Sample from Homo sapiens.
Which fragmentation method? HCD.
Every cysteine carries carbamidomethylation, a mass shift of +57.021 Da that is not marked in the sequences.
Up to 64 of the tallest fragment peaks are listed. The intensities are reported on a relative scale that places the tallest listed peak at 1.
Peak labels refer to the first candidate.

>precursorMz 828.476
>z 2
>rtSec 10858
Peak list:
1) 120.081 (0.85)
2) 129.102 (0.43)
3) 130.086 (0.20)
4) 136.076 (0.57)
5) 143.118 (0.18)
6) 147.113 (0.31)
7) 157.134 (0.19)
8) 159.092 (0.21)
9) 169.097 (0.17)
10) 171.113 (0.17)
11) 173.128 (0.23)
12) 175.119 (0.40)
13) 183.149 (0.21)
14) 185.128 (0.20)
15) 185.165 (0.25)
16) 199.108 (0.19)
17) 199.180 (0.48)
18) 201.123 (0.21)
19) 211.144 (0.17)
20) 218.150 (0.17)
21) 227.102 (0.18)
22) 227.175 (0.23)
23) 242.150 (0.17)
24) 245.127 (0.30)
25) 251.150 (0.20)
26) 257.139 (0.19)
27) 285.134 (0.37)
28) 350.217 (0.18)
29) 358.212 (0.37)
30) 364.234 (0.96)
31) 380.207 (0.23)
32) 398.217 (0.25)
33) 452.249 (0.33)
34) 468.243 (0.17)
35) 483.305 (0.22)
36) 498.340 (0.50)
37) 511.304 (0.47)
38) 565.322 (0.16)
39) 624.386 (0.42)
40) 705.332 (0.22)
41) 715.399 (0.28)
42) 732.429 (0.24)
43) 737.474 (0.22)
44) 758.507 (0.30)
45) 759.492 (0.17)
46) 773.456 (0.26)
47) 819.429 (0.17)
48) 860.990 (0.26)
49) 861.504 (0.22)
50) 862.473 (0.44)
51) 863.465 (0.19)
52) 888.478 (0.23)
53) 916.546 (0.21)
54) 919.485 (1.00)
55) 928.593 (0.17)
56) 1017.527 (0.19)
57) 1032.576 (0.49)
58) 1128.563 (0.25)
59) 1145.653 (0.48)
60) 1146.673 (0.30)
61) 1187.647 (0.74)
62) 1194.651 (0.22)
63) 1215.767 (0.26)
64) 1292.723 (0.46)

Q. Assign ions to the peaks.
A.
y1 +K	147.113
y2 +A	218.150
y4 +SF	452.249
y8	862.473
y9 +G	919.485
y10 +L	1032.576
y11 +L	1145.653
y12 +F	1292.723
y13^2+ +H	715.399
b2 +LL	227.175
b3 +H	364.234
b4 +F	511.304
b5 +L	624.386
b6 +L	737.474
y1-18	129.102
y1-17	130.086
y2-17	201.123
a2	199.180
a4	483.305
int. LG-28	143.118
int. AL-28	157.134
int. LG	171.113
int. AL	185.128
int. PE-28	199.108
int. PE	227.102
int. LH	251.150
int. HF-28	257.139
int. HF	285.134
int. LHF	398.217
imm F	120.081

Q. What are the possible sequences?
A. LLHFLLGPEALSFAK [0.99]

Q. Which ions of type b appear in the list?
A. b2, b3, b4, b5 and b6.